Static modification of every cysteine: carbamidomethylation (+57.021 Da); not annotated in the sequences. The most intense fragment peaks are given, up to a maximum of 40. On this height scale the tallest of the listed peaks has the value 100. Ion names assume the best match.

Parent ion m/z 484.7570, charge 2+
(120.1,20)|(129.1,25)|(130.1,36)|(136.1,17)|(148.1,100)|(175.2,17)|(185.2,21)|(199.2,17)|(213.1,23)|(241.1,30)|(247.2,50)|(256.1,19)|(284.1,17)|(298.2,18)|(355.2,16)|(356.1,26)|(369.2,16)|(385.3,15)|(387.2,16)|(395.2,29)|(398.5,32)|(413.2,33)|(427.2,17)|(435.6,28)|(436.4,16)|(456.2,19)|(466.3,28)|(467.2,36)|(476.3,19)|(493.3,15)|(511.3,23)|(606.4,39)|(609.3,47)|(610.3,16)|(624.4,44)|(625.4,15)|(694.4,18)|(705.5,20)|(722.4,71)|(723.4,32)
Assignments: 175.2 (y1 +R), 609.3 (y4 +RT[+79.9663]P), 722.4 (y5 +I), 247.2 (b2 +FV), 355.2 (y3-H3PO4), 511.3 (y4-H3PO4), 624.4 (y5-H3PO4), 610.3 (y4 isotope), 625.4 (y5-H3PO4 isotope), 723.4 (y5 isotope)
Top hit: FVIRT[+79.9663]PR [fair] / FVIT[+79.9663]PRR [speculative]
The fragments do not clearly separate these candidates.
Precursor neutral mass: 967.499 Da

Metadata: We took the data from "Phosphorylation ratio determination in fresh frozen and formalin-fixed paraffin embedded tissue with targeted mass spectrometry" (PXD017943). Organism: Homo sapiens. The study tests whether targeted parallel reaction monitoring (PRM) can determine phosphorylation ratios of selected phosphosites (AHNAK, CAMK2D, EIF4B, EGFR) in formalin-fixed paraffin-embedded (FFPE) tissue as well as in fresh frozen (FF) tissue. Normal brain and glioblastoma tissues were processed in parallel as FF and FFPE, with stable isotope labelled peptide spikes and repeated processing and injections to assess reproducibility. Conditions of this sample: material: fresh frozen brain tissue; clinical group: normal brain. The instrument in this experiment was Orbitrap Fusion Lumos. The fragment scans are low resolution (about ±0.5 m/z).